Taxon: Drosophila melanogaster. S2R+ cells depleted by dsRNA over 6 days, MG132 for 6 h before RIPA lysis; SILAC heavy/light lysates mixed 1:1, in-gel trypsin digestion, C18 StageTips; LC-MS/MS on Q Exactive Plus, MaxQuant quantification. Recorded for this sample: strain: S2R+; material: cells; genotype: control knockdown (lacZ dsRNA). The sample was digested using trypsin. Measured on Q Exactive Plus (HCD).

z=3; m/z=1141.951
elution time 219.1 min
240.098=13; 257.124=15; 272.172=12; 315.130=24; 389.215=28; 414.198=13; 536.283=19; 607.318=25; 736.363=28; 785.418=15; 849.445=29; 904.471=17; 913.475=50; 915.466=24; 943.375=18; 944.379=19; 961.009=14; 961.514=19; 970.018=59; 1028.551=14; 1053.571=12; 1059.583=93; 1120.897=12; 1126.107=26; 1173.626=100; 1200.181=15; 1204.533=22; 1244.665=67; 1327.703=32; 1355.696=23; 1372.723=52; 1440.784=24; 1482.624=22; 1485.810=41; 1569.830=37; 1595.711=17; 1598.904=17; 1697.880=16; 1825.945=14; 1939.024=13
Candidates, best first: no confident match